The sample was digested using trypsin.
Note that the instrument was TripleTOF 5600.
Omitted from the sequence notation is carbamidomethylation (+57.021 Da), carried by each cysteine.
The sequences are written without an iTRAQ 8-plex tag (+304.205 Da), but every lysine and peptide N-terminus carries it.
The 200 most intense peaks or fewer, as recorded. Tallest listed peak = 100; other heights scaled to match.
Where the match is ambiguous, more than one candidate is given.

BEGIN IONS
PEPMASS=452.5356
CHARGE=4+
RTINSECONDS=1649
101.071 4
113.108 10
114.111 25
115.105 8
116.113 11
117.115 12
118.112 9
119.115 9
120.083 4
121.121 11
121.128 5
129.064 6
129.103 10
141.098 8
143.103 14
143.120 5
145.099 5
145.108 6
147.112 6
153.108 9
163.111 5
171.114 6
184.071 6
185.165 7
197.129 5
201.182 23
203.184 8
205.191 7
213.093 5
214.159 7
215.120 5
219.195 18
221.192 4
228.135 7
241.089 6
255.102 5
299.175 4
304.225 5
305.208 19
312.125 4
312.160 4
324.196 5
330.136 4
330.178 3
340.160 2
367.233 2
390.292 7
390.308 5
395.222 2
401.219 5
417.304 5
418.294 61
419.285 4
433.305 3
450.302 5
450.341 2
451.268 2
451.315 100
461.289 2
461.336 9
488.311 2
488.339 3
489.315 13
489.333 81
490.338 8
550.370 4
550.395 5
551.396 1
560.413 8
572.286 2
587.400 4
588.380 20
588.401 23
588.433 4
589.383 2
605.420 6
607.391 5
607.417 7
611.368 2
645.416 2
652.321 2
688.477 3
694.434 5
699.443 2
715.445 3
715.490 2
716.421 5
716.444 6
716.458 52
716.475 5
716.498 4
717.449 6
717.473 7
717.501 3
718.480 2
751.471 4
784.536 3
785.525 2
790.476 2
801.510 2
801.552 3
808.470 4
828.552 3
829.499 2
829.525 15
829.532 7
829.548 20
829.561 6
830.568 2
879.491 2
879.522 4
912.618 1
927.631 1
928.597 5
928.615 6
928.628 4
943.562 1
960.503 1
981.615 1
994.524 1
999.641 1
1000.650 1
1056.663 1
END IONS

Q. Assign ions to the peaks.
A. y2 at 550.395, y3 at 607.417, y4 at 694.434, y5 at 751.471, y6 at 808.470, y7 at 879.522, b1 at 418.294, b2 at 489.333, b3 at 588.401, b4 at 716.458, b5 at 829.548, b6 at 928.615, b7 at 999.641, b8 at 1056.663, y1-H2O at 433.305, y5-H2O²⁺ at 367.233, y6-H2O at 790.476, b4-NH3 at 699.443, b7-H2O at 981.615, a1 at 390.308, a2 at 461.336, a3 at 560.413, a5 at 801.552, AG internal at 129.064, AV-CO internal at 143.120, AV internal at 171.114, VQ internal at 228.135, AVQ internal at 299.175, imm Q at 101.071, whole tag at 305.208, reporter at 113.108, reporter at 114.111, reporter at 115.105, reporter at 116.113, reporter at 117.115, reporter at 118.112, reporter at 119.115, reporter at 121.121, b2 M+1 at 490.338, y2 M+1 at 551.396, b4 M+1 at 717.449, b7 M+1 at 1000.650

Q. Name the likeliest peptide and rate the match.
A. LAVQLVAGGSGVK (0.99)

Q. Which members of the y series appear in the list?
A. y2, y3, y4, y5, y6 and y7.

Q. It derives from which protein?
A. D-3-phosphoglycerate dehydrogenase (Ahy_B09g099960, A0A444XV99), residues 394 to 406; number of other genes with the same peptide: 2.

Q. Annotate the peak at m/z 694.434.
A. m/z 694.434 represents y4, namely the last 4 residues (SGVK), charge 1+.